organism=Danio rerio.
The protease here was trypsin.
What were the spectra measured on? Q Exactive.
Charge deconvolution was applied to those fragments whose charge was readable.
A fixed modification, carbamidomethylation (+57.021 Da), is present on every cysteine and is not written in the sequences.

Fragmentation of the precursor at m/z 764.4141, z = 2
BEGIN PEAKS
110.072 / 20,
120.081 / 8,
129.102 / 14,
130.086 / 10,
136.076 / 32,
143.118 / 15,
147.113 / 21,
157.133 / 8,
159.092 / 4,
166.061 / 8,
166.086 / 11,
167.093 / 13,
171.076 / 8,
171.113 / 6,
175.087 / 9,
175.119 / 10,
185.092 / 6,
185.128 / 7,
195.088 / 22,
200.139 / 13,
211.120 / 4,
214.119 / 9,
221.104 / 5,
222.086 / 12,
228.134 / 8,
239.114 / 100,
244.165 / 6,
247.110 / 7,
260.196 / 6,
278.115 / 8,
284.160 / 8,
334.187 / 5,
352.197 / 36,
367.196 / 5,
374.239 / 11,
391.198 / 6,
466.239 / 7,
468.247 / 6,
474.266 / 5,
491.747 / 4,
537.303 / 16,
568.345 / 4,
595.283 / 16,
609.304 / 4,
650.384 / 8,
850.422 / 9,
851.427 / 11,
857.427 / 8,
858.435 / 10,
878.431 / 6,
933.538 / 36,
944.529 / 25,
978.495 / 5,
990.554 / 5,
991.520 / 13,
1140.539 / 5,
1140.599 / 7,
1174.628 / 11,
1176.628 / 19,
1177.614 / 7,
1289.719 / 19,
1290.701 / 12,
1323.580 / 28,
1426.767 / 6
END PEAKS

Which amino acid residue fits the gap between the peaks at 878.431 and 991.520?
The residue mass of leucine or isoleucine (L/I) is 113.084, which matches the gap of 113.089.

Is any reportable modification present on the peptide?
No reportable modification.

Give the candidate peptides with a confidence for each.
THLNEPSVLYNLK
Certainty: near certain, 99%
Not ruled out: none in contention

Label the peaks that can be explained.
m/z 110.072: immonium H
m/z 129.102: y1-H2O
m/z 130.086: y1-NH3
m/z 136.076: immonium Y
m/z 147.113: y1
m/z 185.092: internal PS
m/z 200.139: internal LN-CO
m/z 211.120: a2
m/z 221.104: b2-H2O
m/z 228.134: internal LN
m/z 239.114: b2
m/z 260.196: y2
m/z 278.115: internal YN
m/z 284.160: internal PSV
m/z 334.187: b3-H2O
m/z 352.197: b3
m/z 374.239: y3
m/z 391.198: internal LYN
m/z 466.239: b4
m/z 537.303: y4
m/z 595.283: b5
m/z 650.384: y5
m/z 878.431: b8
m/z 933.538: y8
m/z 991.520: b9
m/z 1176.628: y10
m/z 1289.719: y11
m/z 1426.767: y12

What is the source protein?
Myosin heavy chain, fast skeletal muscle-like (LOC100537594, A0AC58IFB1), residues 94 to 106 (shared; other genes: 6).

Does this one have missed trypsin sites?
None.

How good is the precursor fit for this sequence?
+2.8 ppm, based on a calculated m/z of 764.4119.

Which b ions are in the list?
b2, b3, b4, b5, b8 and b9.